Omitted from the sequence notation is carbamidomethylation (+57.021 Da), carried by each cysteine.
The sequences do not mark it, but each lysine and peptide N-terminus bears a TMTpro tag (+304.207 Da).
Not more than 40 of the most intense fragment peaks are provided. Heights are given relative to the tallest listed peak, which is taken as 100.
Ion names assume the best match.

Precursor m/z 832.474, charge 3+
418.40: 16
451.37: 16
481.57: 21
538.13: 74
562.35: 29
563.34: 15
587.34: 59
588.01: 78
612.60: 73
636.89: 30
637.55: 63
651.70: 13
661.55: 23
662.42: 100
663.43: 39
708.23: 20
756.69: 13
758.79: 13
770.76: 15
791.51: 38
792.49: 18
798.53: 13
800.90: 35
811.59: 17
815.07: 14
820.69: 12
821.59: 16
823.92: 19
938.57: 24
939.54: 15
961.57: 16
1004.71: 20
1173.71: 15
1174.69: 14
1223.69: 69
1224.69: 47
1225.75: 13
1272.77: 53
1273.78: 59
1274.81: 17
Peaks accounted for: 451.37: y1; 662.42: y3; 791.51: y4; 938.57: y5; 1223.69: y8; 612.60: y8^2+; 418.40: b1; 798.53: b5; 961.57: b6; 1173.71: b8; 587.34: b8^2+; 1272.77: b9; 636.89: b9^2+; 770.76: b12-H2O^2+; 663.43: y3 isotope; 792.49: y4 isotope; 939.54: y5 isotope; 1224.69: y8 isotope
Top hit: LPPGEYIVVPSTFEPNK 0.99
Modifications: only the fixed ones; Chemical formula: C105[13C]14H185N21[15N]4O32; Intensity explained: 52%; Backbone bonds with an ion: 9 of 16; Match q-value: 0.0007; Protein match: Calpain-1 catalytic subunit (Capn1, P97571); Residues: 488-504; Taxon: Rattus norvegicus

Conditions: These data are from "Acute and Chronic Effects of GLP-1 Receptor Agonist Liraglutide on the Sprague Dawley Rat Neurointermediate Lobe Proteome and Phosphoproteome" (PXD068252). Material from Rattus norvegicus was analysed. Conditions of this sample: material: neurointermediate lobe of pituitary; strain: Sprague Dawley; fraction: 12. Enzymatic digestion was performed using trypsin. Run on Orbitrap Fusion Lumos, fragmented with CID. Fragments were measured at unit resolution, so match them within 0.5 m/z.